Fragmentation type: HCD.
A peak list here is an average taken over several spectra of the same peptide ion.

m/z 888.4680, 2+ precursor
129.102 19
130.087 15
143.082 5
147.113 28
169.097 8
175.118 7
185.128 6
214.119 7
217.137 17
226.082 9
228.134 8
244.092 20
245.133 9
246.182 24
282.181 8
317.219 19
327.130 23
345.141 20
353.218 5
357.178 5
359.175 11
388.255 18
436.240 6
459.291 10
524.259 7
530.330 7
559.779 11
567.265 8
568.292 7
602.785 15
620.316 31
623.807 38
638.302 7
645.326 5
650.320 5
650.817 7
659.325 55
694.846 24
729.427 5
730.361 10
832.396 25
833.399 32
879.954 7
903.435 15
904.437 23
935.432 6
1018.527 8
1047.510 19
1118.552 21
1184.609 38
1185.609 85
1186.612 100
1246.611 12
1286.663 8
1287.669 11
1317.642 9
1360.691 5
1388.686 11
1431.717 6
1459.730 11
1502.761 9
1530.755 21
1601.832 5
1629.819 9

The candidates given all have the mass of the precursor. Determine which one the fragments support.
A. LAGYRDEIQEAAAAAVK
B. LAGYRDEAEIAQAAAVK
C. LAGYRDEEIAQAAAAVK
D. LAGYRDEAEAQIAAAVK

Option C, LAGYRDEEIAQAAAAVK. b and y ions that find a matching peak: 17 for A, 16 for B, 22 for C and 15 for D.

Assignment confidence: confident, 99%
Marked peaks:
| m/z | ion |
|---|---|
| 659.325 | b_12++ |
| 623.807 | b_11++ |
| 147.113 | y_1 |
| 694.846 | b_13++ |
| 246.182 | y_2 |
| 1118.552 | b_10 |
| 1530.755 | b_15 |
| 317.219 | y_3 |
| 129.102 | y_1-H2O |
| 1047.510 | b_9 |
| 388.255 | y_4 |
| 130.087 | y_1-NH3 |
| 1246.611 | b_11 |
| 1459.730 | b_14 |
| 559.779 | b_10++ |
| 1388.686 | b_13 |
| 730.361 | b_14++ |
| 459.291 | y_5 |
| 1502.761 | a_15 |
| 1317.642 | b_12 |
| 1629.819 | b_16 |
| 524.259 | b_9++ |
| 530.330 | y_6 |
| 879.954 | precursor-NH3++ |
| 650.817 | b_12-NH3++ |
| 214.119 | AAA internal |
| 1431.717 | a_14 |
| 185.128 | b_2 |
| 1360.691 | a_13 |
| 729.427 | y_8 |
| 1601.832 | a_16 |
| 650.320 | b_12-H2O++ |